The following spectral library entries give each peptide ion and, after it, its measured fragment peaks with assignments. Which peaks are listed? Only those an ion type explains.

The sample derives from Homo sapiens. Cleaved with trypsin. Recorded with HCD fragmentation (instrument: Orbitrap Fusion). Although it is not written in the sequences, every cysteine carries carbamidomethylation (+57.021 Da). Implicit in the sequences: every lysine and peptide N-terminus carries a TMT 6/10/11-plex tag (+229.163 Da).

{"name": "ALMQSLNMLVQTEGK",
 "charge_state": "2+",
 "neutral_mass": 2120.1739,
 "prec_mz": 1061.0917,
 "productMz": [230.1701, 1052.5818, 376.2754, 791.4474, 890.5155, 1231.6729, 433.2965, 414.2909, 673.3909, 1052.0924, 301.2070, 987.5490, 545.3316, 760.4233, 1118.5914, 1330.7424, 1248.6837, 1003.5996, 663.3879, 873.5085, 1448.7983, 562.3391, 1134.6372, 1361.7694],
 "rel": [100.00, 79.05, 47.11, 46.40, 39.26, 38.57, 38.30, 38.01, 36.79, 36.10, 35.06, 34.82, 33.15, 32.74, 31.70, 30.31, 28.36, 27.56, 26.64, 24.17, 19.30, 19.15, 17.37, 16.50],
 "annotation": ["intact tag", "parent-NH3++", "y1", "y5", "y6", "b9", "y2", "b2", "b4", "parent-H2O++", "b1", "b7", "b3", "b5", "b8", "b10", "y9", "y7", "y4", "b6", "y11", "y3", "y8", "y10"]}
Estimated confidence: 99%

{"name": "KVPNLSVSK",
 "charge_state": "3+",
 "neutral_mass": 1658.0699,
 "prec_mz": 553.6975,
 "productMz": [649.4093, 463.3080, 973.5891, 230.1703, 549.3593, 343.7517, 548.0254, 449.3002, 376.2756, 505.8419, 562.3766, 294.2176, 587.4280, 686.4978, 762.4933, 598.8932, 547.6964, 642.4137, 212.1034, 540.3542],
 "rel": [100.00, 90.08, 89.35, 87.01, 85.02, 79.82, 76.61, 75.92, 56.96, 55.45, 54.52, 40.81, 34.29, 33.58, 31.20, 26.12, 22.05, 13.91, 13.86, 11.76],
 "annotation": ["y4", "y2", "y7", "intact tag", "b6++", "b2++", "parent-NH3+++", "b4++", "y1", "b5++", "y3", "b1++", "b1", "b2", "y5", "b7++", "parent-H2O+++", "b8++", "internal-PN", "b6-H2O++"]}
Estimated confidence: 99%

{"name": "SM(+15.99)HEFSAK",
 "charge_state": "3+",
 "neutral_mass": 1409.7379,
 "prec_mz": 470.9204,
 "productMz": [534.3450, 681.4136, 447.3129, 365.6731, 376.2755, 301.1517, 110.0713, 537.2985, 601.2971, 400.2391, 230.1702, 464.2376, 810.4568, 102.0550, 120.0808, 666.3417, 449.5872, 573.3024, 792.4468, 317.2021, 730.3390, 516.3357],
 "rel": [100.00, 80.47, 46.00, 42.36, 41.43, 40.65, 29.39, 26.29, 24.55, 23.55, 21.66, 21.56, 16.24, 14.54, 13.62, 11.44, 10.84, 7.41, 6.12, 5.98, 4.75, 4.53],
 "annotation": ["y3", "y4", "y2", "b4++", "y1", "b3++", "imm. H", "b3-CH4SO", "b3", "b2-CH4SO", "intact tag", "b2", "y5", "imm. E", "imm. F", "b4-CH4SO", "parent-CH4SO+++", "a3", "y5-H2O", "b1", "b4", "y3-H2O"]}
Estimated confidence: 99%